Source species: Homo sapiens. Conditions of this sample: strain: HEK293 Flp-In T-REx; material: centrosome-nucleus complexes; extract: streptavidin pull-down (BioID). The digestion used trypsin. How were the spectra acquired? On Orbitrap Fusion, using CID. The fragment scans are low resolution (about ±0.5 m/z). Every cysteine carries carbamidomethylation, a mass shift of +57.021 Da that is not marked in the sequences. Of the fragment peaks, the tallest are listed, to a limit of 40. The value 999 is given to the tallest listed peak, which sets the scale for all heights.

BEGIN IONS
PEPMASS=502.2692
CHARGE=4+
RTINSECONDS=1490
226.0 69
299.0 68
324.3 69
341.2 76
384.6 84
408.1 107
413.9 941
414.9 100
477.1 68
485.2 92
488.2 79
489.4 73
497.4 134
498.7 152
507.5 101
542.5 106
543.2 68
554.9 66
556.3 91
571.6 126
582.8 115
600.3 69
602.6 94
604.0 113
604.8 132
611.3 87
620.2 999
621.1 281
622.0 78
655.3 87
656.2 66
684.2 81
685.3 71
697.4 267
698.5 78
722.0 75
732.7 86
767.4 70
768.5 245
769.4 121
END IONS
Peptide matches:
1. LKGQ[+0.9840]DPGAPQLQSESKPPK: strong, 85%
PTMs: deamidation on Q4
Theoretical neutral mass: 2005.0480 Da
Precursor error: -0.2 ppm
Bond coverage: 9 of 18
Protein match: G patch domain-containing protein 4 (GPATCH4, Q5T3I0)
Protein's organism: Homo sapiens
Stretches of unproven order: L1-G3, Q4-D5, L11-E14, S15-K16, P17-K19
Ions assigned:
b3	299.0
y3-17	324.3
y3	341.2
y11(3+)	413.9
b10(2+)	497.4
y9(2+)	507.5
b5	543.2
y5	556.3
y10(2+)	571.6
y11(2+)	620.2
y12(2+)	655.3
y13(2+)	684.2
b7	697.4
b7 13C	698.5
y14(2+)	732.7
b8	768.5